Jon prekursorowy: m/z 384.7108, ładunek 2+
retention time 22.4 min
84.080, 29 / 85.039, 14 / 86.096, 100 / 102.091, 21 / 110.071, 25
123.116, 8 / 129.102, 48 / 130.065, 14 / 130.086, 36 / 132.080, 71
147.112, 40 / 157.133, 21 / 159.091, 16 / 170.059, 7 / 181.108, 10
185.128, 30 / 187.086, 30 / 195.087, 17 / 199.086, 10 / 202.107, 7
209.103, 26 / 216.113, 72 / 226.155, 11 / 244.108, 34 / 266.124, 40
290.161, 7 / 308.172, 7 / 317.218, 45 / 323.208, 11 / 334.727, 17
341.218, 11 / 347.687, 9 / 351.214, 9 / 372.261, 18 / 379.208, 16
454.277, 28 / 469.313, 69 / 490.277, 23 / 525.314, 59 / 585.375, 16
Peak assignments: 84.080: Imm-K-NH3 | 86.096: Imm-L/I | 110.071: Imm-H | 129.102: y1-H2O | 130.086: y1-NH3 | 147.112: y1 | 159.091: Imm-W | 181.108: internal AH-CO | 195.087: internal HG | 209.103: internal AH | 216.113: a2 | 244.108: b2 | 266.124: internal AHG | 308.172: internal HGL | 317.218: y3 | 347.687: y6-NH3++ | 379.208: internal AHGL | 454.277: y4 | 525.314: y5
Best match: GWAHGLK
Certainty: highly likely, 95%
Share of listed intensity explained: 61% | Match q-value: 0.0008 | Observed mass: 767.407 Da

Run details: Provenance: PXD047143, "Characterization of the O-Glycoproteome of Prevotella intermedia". Sample source (organism): Prevotella intermedia ATCC 25611 = DSM 20706. Experimental condition: strain: ATCC 25611. Digested with trypsin. Recorded on Orbitrap Fusion Lumos.